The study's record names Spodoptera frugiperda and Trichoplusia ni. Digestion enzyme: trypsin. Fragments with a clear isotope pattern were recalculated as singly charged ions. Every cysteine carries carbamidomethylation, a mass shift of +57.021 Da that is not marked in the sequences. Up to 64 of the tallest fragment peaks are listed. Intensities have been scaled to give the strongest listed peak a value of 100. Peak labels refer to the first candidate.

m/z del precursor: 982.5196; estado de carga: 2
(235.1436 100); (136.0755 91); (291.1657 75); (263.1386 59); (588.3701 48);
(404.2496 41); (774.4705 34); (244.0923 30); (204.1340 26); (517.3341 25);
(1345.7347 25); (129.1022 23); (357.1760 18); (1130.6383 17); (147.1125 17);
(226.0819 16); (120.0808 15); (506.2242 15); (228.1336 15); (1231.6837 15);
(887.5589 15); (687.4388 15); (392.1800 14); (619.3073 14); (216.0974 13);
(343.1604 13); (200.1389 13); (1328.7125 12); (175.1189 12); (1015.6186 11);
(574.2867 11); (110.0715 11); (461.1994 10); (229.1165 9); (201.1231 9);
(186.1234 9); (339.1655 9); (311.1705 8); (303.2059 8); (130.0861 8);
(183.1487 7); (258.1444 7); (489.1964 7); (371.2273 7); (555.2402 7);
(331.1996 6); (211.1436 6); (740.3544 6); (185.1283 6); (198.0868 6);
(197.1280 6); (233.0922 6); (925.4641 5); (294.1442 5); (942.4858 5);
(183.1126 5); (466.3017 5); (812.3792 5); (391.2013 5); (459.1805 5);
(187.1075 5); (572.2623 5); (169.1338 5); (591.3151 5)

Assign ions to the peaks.
| m/z | ion |
|---|---|
| 129.1022 | y1-H2O+ |
| 130.0861 | y1-NH3+ |
| 136.0755 | immonium Y |
| 147.1125 | y1+ |
| 183.1126 | int. LS-H2O |
| 185.1283 | int. AL |
| 186.1234 | y2-H2O+ |
| 187.1075 | y2-NH3+ |
| 198.0868 | int. NT-H2O |
| 200.1389 | int. NL-CO |
| 201.1231 | int. LS |
| 204.1340 | y2+ |
| 216.0974 | int. NT |
| 226.0819 | int. EN-H2O |
| 228.1336 | int. NL |
| 229.1165 | int. VE |
| 235.1436 | a2+ |
| 244.0923 | int. EN |
| 258.1444 | int. SVA |
| 263.1386 | b2+ |
| 291.1657 | y3+ |
| 339.1655 | int. ENL-H2O |
| 343.1604 | int. VEN |
| 357.1760 | int. ENL |
| 371.2273 | int. LSVA |
| 392.1800 | b3+ |
| 404.2496 | y4+ |
| 459.1805 | int. NTDQ |
| 489.1964 | b4-NH3+ |
| 506.2242 | b4+ |
| 517.3341 | y5+ |
| 588.3701 | y6+ |
| 591.3151 | a5+ |
| 619.3073 | b5+ |
| 687.4388 | y7+ |
| 774.4705 | y8+ |
| 887.5589 | y9+ |
| 1015.6186 | y10+ |
| 1130.6383 | y11+ |
| 1231.6837 | y12+ |
| 1328.7125 | y13-NH3+ |
| 1345.7347 | y13+ |

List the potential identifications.
YVENLNTDQLSVALLSGK, 99%

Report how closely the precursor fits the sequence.
The m/z should be 982.5204 in theory, so the error is -0.8 ppm.

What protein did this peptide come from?
LOW QUALITY PROTEIN: intermembrane lipid transfer protein Vps13D (LOC118266791, A0A9R0F3J5, Spodoptera frugiperda), residues 17 to 34 (shared; other genes: 2).